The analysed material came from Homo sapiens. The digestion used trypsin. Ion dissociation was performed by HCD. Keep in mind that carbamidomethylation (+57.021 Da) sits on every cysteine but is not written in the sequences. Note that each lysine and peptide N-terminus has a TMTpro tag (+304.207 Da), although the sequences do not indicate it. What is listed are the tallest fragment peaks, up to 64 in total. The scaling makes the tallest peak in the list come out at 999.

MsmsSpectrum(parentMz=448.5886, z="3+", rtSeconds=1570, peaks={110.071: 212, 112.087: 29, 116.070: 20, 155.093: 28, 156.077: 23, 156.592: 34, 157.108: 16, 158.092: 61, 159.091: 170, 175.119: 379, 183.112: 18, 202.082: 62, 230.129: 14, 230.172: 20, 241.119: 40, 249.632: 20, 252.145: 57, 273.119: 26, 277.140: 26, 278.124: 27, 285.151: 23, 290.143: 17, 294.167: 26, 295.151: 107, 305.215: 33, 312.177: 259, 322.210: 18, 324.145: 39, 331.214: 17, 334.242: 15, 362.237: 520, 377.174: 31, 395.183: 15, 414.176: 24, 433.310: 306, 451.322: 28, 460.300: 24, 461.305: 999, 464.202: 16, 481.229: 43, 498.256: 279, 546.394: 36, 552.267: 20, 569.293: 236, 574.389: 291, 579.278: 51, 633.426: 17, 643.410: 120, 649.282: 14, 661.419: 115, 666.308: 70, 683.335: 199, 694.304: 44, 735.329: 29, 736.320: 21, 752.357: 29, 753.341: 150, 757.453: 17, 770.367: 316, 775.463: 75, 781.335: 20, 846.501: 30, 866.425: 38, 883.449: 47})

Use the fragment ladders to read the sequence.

The precursor sits at m/z 448.5886 with charge 3+, so the neutral mass is 1342.744 Da.

y-ion ladder, read starting at the C-terminus, from H2O plus a proton (19.018):
y1 175.119: +156.101 = R
y2 312.177: +137.058 = H
y3 498.256: +186.079 = W
y4 569.293: +71.037 = A
y5 683.335: +114.042 = N
y6 770.367: +87.032 = S
y7 883.449: +113.082 = L/I
Subtracting the last y ion from MH+: 460.30 = a gap (could be R, or G + V, after taking off the terminal +304.21, in either order)

b series from the N-terminal end, starting value H+ (1.007):
b1 362.237: +361.230 = G with the terminal +304.21
b2 461.305: +99.068 = V
b3 574.389: +113.084 = L/I
b4 661.419: +87.030 = S
b5 775.463: +114.044 = N
b6 846.501: +71.038 = A
From the final b ion to the whole peptide (MH+ minus water): 479.24 = a gap, left open

With a calculated mass of 1342.743 Da, GVLSNAWHR is the matched peptide. The ladders do not distinguish L from I.

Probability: 99%
Fragment ions: 110.071 imm(H), 112.087 imm(R-NH3), 156.592 y2²⁺, 157.108 y1-H2O, 158.092 y1-NH3, 159.091 imm(W), 175.119 y1, 202.082 int. SN, 241.119 y3-NH3²⁺, 249.632 y3²⁺, 273.119 int. SNA, 285.151 y4²⁺, 294.167 y2-H2O, 295.151 y2-NH3, 305.215 cleaved tag, 312.177 y2, 324.145 int. WH, 334.242 a1, 362.237 b1, 377.174 y6-NH3²⁺, 395.183 int. AWH, 433.310 a2, 461.305 b2, 481.229 y3-NH3, 498.256 y3, 546.394 a3, 552.267 y4-NH3, 569.293 y4, 574.389 b3, 633.426 a4, 643.410 b4-H2O, 661.419 b4, 666.308 y5-NH3, 683.335 y5, 752.357 y6-H2O, 753.341 y6-NH3, 757.453 b5-H2O, 770.367 y6, 775.463 b5, 846.501 b6, 866.425 y7-NH3, 883.449 y7